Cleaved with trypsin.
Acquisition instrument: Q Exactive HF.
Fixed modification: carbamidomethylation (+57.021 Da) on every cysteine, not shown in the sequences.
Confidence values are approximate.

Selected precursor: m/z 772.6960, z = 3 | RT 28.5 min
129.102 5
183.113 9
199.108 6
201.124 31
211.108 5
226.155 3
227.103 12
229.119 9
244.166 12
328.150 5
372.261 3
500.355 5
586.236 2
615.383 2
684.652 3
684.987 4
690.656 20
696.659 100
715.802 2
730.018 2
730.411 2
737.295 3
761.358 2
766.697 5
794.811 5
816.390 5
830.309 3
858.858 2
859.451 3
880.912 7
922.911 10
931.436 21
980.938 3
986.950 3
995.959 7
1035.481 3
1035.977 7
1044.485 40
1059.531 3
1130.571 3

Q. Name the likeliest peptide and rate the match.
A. EVPETEEEDKAAEEDDKKPK
Certainty: confident, 99%
Close rivals: nothing close

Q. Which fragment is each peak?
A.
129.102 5 y_1-H2O
183.113 9 none
199.108 6 internal PE-CO
201.124 31 a_2
211.108 5 b_2-H2O
226.155 3 y_2-H2O
227.103 12 internal PE
229.119 9 b_2
244.166 12 y_2
328.150 5 internal PET
372.261 3 y_3
500.355 5 y_4
586.236 2 internal PETEE
615.383 2 y_5
684.652 3 none
684.987 4 none
690.656 20 none
696.659 100 y_18³⁺
715.802 2 none
730.018 2 none
730.411 2 y_6
737.295 3 none
761.358 2 none
766.697 5 precursor-H2O³⁺
794.811 5 none
816.390 5 y_14²⁺
830.309 3 none
858.858 2 none
859.451 3 y_7
880.912 7 y_15²⁺
922.911 10 none
931.436 21 y_16²⁺
980.938 3 none
986.950 3 y_17-H2O²⁺
995.959 7 y_17²⁺
1035.481 3 y_18-H2O²⁺
1035.977 7 y_18-NH3²⁺
1044.485 40 y_18²⁺
1059.531 3 y_9
1130.571 3 y_10